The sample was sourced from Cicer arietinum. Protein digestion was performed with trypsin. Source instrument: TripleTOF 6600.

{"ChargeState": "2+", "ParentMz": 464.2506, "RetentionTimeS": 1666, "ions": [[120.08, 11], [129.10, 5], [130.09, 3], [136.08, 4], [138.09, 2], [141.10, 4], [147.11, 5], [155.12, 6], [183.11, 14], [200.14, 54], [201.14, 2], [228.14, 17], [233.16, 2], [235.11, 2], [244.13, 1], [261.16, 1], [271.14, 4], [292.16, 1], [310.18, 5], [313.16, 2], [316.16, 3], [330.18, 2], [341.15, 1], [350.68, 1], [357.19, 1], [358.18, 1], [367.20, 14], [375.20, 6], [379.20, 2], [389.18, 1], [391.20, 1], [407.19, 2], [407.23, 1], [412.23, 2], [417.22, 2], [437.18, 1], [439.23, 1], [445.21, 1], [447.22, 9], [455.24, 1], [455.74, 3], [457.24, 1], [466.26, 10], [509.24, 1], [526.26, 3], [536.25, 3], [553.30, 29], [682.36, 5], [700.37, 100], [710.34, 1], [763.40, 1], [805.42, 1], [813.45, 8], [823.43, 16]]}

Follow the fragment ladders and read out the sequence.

The precursor is at m/z 464.2506, its charge is 2+, and its neutral mass is 926.487 Da.

y ladder, starting at 19.018 for water plus a proton, read from the C-terminus:
y1 147.11: +128.09 = K
y2 310.18: +163.07 = Y
y3 367.20: +57.02 = G
y4 466.26: +99.06 = V
y5 553.30: +87.04 = S
y6 700.37: +147.07 = F
y7 813.45: +113.08 = L/I
Intact peptide (MH+) less the final y ion: 114.04 = N

b series, read from the N-terminus, beginning at a proton (1.007):
b2 228.14: +227.13 = a mass that would fit A + R, or L/I + N, or Q + V
b3 375.20: +147.06 = F

Match = NLFSVGYK, mass (calc.) = 926.486 Da. Telling L from I takes more than these masses.

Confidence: 99%
Ions assigned: 120.08 = F immonium, 129.10 = y1-H2O, 130.09 = y1-NH3, 136.08 = Y immonium, 147.11 = y1, 200.14 = a2, 228.14 = b2, 233.16 = internal-LF-CO, 235.11 = internal-FS, 244.13 = internal-SVG, 261.16 = internal-LF, 292.16 = y2-H2O, 310.18 = y2, 350.68 = y6++, 357.19 = b3-H2O, 367.20 = y3, 375.20 = b3, 391.20 = internal-FSVG, 407.19 = internal-SVGY, 407.23 = y7++, 445.21 = b4-NH3, 455.24 = precursor-H2O++, 455.74 = precursor-NH3++, 466.26 = y4, 553.30 = y5, 682.36 = y6-H2O, 700.37 = y6, 813.45 = y7